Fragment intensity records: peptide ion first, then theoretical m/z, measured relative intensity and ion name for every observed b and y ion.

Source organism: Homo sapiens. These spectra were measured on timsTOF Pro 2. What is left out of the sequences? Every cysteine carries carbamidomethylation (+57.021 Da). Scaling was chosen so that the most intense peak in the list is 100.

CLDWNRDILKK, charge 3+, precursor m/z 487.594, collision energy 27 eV
274.122 17 b2
275.208 19 y2
388.292 26 y3
389.149 14 b3
443.777 28 y7^2
480.703 42 b7^2
501.376 30 y4
536.817 22 y8^2
537.245 15 b8^2
594.330 100 y9^2
616.403 12 y5
650.872 20 y10^2
657.835 6 b10^2
689.271 9 b5
845.372 2 b6
960.399 10 b7
1073.483 8 b8
1186.567 27 b9

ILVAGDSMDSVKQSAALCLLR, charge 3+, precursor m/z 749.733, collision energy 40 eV
561.318 46 y4
656.361 28 b7
673.385 56 y12^2
674.402 32 y5
716.361 27 b14^2
745.439 23 y6
796.418 44 y14^2
816.476 24 y7
839.934 47 y15^2
903.508 60 y8
923.956 44 b18^2
925.959 100 y17^2
961.477 35 y18^2
1011.011 61 y19^2
1031.567 54 y9
1067.553 41 y20^2
1088.529 14 b11
1159.662 26 y10
1258.730 6 y11
1345.762 14 y12
1591.829 35 y14

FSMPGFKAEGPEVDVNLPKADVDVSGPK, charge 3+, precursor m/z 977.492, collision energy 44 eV
556.801 100 y11^2
667.291 34 b6
719.899 12 y14^2
795.386 33 b7
816.410 60 y8
853.398 42 b16^2
866.423 21 b8
887.447 46 y9
958.467 64 b18^2
968.505 43 y19^2
995.466 42 b9
1015.542 35 y10
1052.487 23 b10
1068.545 35 y21^2
1112.595 30 y11
1132.592 52 y22^2
1278.582 10 b12
1377.651 24 b13
1553.817 27 y15

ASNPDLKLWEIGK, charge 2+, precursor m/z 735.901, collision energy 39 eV
204.134 47 y2
273.119 87 b3
317.218 64 y3
446.261 38 y4
485.199 100 b5
598.283 54 b6
632.340 23 y5
726.378 18 b7
745.424 96 y6
839.462 89 b8
873.519 50 y7
986.603 23 y8
1025.542 49 b9
1101.630 72 y9
1154.584 51 b10
1198.683 78 y10
1312.726 18 y11

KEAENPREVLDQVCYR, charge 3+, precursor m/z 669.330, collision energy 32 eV
597.281 17 y4
641.325 48 b11^2
669.320 57 b6
669.335 100 y10^2
705.355 26 b12^2
717.862 12 y11^2
725.340 24 y5
754.889 19 b13^2
774.883 21 y12^2
839.404 19 y13^2
874.923 18 y14^2
939.444 18 y15^2
953.451 16 y7
1052.519 2 y8

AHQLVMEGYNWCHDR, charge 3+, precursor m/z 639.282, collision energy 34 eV
209.103 28 b2
290.146 22 y2
337.162 58 b3
387.161 47 y5^2
427.205 43 y3
433.713 37 b8^2
444.182 30 y6^2
450.246 25 b4
515.245 40 b9^2
525.714 19 y7^2
549.314 17 b5
554.225 25 y8^2
587.235 70 y4
618.746 25 y9^2
680.355 41 b6
684.266 60 y10^2
733.801 40 y11^2
773.315 82 y5
790.343 62 y12^2
809.397 19 b7
854.372 64 y13^2
866.419 13 b8
887.358 100 y6
1029.482 27 b9
1050.421 25 y7
1107.443 28 y8
1143.525 27 b10
1236.485 39 y9
1367.526 25 y10
1466.594 18 y11
1489.635 20 b12
1579.678 4 y12

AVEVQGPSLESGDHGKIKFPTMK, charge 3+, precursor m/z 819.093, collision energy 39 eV
300.155 66 b3
399.224 58 b4
476.254 62 y4
525.312 51 y9^2
527.282 23 b5
584.304 58 b6
623.322 44 y5
768.389 49 b8
787.903 55 y14^2
881.473 44 b9
936.488 75 y17^2
964.999 58 y18^2
1029.028 100 y19^2
1078.562 64 y20^2
1143.083 37 y21^2
1186.677 81 y10
1445.757 37 y13

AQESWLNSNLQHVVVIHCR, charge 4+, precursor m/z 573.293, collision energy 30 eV
329.146 69 b3
335.150 69 y2
472.209 38 y3
574.311 9 y9^2
585.293 9 y4
630.853 35 y10^2
684.361 33 y5
687.875 62 y11^2
731.391 79 y12^2
783.429 38 y6
788.412 62 y13^2
844.954 100 y14^2
882.498 60 y7
1019.557 87 y8
1147.615 23 y9
1374.742 9 y11

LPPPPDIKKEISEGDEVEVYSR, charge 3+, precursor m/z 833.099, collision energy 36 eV
653.325 47 y5
691.825 42 y12^2
752.394 36 y6
1144.076 100 y20^2
1182.527 10 y10
1192.603 5 y21^2

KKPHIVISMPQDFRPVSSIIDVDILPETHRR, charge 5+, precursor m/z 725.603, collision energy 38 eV
352.234 100 b6^2
398.215 60 y6^2
408.776 61 b7^2
452.292 57 b8^2
454.757 53 y7^2
491.309 72 b4
511.299 84 y8^2
517.813 16 b9^2
568.812 77 y9^2
569.327 69 y4
604.393 100 b5
618.346 75 y10^2
675.860 75 y11^2
687.882 48 b12^2
703.461 82 b6
732.402 18 y12^2
795.422 66 y6
816.545 37 b7
832.460 70 y14^2
839.466 18 b14^2
903.577 64 b8
908.506 31 y7
937.527 51 b16^2
974.037 44 y17^2
1024.559 60 b18^2
1034.618 45 b9
1081.101 68 b19^2
1137.643 47 b20^2
1358.746 7 b24^2

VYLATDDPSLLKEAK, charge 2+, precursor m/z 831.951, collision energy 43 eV
588.372 30 y5
663.335 51 b6
778.362 68 b7
885.540 93 y8
1216.642 100 y11
1287.679 14 y12

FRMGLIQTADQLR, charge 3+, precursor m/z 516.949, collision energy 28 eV
423.736 84 b7^2
531.289 63 y4
602.326 30 y5
605.323 100 b5
703.373 85 y6
718.407 60 b6
831.432 74 y7
846.465 71 b7

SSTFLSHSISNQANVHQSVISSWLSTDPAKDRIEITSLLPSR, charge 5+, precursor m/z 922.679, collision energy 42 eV
423.187 34 b4
585.372 56 y5
642.885 7 y11^2
672.404 25 y6
760.362 28 b7
787.384 31 b15^2
848.491 99 y15^2
906.005 48 y16^2
956.529 73 y17^2
963.459 100 b18^2
1000.045 81 y18^2
1047.510 37 b10
1056.587 49 y19^2
1069.535 49 b20^2
1149.626 44 y20^2
1156.567 40 b22^2
1236.658 32 y22^2
1249.607 20 b23^2
1457.702 51 b27^2

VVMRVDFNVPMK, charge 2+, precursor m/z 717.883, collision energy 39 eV
375.206 85 y3
474.274 58 y4
486.286 38 b4
588.317 40 y5
700.381 44 b6
735.386 21 y6
847.449 24 b7
949.481 18 y8
961.492 100 b8
1060.561 31 b9
1288.654 24 b11